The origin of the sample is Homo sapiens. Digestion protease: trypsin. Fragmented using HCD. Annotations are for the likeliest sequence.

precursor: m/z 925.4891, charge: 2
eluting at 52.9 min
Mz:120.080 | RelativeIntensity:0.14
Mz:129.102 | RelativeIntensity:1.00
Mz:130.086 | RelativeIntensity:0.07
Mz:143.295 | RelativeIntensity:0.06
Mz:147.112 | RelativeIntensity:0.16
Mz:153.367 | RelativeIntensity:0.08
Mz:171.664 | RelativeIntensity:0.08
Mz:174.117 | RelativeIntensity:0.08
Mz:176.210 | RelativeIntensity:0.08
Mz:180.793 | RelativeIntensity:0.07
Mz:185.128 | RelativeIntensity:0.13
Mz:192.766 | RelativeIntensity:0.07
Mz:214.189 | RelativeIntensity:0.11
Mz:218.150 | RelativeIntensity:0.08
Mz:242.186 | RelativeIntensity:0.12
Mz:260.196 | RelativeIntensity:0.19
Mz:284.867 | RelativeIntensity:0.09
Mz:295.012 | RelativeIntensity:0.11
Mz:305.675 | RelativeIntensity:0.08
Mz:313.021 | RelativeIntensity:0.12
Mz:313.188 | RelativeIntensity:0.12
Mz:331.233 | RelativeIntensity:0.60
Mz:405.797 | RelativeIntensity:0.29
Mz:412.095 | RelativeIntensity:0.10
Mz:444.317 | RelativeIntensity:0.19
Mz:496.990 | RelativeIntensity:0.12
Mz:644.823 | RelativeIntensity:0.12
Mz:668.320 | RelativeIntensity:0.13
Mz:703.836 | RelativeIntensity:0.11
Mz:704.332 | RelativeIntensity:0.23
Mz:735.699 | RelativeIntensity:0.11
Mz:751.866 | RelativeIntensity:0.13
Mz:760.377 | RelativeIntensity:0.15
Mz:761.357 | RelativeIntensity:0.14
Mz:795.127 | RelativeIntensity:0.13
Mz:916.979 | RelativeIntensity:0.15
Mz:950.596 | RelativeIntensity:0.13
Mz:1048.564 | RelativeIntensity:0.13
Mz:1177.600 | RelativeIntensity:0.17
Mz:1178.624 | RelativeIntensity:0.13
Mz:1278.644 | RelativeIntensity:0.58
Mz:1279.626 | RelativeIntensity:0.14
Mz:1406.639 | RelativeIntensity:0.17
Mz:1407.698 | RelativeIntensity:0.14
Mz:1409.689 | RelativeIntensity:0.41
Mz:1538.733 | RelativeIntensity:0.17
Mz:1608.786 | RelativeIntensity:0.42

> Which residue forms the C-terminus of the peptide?
Lysine [K].

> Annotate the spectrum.
y1 +K (147.112) | y2 +L (260.196) | y3 +A (331.233) | y4 +L (444.317) | y9 (1048.564) | y10 +E (1177.600) | y11 +T (1278.644) | y12 +M (1409.689) | y14 +AQ (1608.786) | b2 +KI (242.186) | b11++ (668.320) | b12 +A (1406.639) | b12++ (703.836) | b13++ +L (760.377) | y1-H2O (129.102) | y1-NH3 (130.086) | b13-NH3++ (751.866) | a2 (214.189) | parent-NH3++ (916.979) | int IA (185.128) | int IAQ (313.188) | imm. F (120.080)

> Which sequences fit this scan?
KIAQMTEEEQFALALK - very high

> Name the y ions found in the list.
y1, y2, y3, y4, y9, y10, y11, y12 and y14.

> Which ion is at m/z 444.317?
m/z 444.317 = y4; the last 4 residues (LALK), charge 1+.

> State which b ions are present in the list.
b2, b11, b12 and b13.

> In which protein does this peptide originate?
BRCA1-A complex subunit RAP80 (UIMC1, Q96RL1), residues 75 to 90.